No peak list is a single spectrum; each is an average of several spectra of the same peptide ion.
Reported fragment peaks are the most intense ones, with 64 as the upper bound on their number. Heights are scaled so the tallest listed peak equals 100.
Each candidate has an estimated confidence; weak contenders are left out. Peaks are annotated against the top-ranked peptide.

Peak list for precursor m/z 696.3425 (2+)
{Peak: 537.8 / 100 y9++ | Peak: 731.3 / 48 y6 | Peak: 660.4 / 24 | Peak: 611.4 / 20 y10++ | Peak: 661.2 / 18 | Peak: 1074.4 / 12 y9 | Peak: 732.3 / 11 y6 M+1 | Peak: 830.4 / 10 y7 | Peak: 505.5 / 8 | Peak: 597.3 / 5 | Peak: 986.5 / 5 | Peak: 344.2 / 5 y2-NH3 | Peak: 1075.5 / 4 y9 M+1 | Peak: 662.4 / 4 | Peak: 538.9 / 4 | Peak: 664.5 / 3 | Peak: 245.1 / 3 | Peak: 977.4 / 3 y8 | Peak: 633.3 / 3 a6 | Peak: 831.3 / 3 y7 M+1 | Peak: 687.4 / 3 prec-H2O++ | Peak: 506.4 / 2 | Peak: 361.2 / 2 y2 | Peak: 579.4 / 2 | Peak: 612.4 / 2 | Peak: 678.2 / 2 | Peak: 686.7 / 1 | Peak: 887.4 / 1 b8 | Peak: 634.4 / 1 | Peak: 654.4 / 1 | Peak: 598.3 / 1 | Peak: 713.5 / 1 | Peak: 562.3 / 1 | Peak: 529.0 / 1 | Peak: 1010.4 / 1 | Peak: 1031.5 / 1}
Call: LGFPM(ox)VPEGSWR
How sure: 0.99
Modifications: oxidation on M5; Formula: C64H94N16O17S; Theoretical neutral mass: 1390.6704 Da; Share of listed intensity explained: 71%; Bonds covered: 7 of 11; Protein: Saccharopine dehydrogenase [NAD(+), L-lysine-forming] (lys3, Q09694); Residues: 54-65; Taxon: Schizosaccharomyces pombe; Residues whose order the peaks leave open: L1-G2, P7-E8, G9-S10, W11-R12

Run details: Source species: Schizosaccharomyces pombe. The technique used to fragment the peptides was CID. The fragment scans are low resolution (about ±0.5 m/z).